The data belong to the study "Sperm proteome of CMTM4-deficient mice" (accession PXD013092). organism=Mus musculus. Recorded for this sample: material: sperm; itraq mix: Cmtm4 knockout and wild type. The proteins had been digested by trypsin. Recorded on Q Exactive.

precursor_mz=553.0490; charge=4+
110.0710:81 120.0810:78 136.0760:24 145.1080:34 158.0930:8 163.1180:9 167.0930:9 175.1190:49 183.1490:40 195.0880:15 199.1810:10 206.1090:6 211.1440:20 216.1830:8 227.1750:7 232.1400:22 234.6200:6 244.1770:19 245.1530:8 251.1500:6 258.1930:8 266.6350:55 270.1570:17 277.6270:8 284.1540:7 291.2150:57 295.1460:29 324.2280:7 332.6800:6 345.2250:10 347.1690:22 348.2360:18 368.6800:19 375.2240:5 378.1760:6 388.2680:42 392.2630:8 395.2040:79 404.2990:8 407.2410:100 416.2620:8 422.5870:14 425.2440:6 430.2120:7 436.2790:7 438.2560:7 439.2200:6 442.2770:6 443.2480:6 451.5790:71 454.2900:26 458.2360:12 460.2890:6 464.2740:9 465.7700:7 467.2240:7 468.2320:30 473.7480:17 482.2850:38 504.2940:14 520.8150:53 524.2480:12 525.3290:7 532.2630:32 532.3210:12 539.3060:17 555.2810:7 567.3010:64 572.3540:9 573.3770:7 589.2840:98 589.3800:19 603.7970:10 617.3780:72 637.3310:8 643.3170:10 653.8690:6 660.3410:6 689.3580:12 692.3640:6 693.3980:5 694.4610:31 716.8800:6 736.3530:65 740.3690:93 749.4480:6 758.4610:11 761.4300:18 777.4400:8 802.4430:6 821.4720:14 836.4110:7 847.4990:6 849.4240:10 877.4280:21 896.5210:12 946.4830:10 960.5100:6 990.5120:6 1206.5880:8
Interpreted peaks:
175.12	y1 +R
458.24	y4 +PAD
643.32	y6 +GQ
740.37	y7 +P
877.43	y8 +H
439.22	y8++
990.51	y9 +I
1206.59	y11 +SE
603.80	y11++
660.34	y12++ +I
716.88	y13++ +L
206.11	b2++ +[+144.1021]-EH
468.23	b3 +G
234.62	b3++
567.30	b4 +V
284.15	b4++
332.68	b5++ +P
777.44	b6 +I
158.09	y1-NH3
430.21	y8-H2O++
539.31	a4
749.45	a6
324.23	internal-PIL
443.25	internal-LISE
467.22	internal-SEIH
110.07	H immonium
145.11	tag ion
Shortlist:
  [+144.1021]-EHGVPILISEIHPGQPADR (very high)
Formula: C95[13C]3H157N28[15N]O29
Calculated mass: 2208.1773 Da
Precursor error: -4.7 ppm
Matched intensity: 25%
Cleavages seen: 13 of 18
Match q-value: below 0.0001
Observed mass: 2208.167 Da
Stretches of unproven order: E1-H2, S9-E10, G14-Q15, P16-D18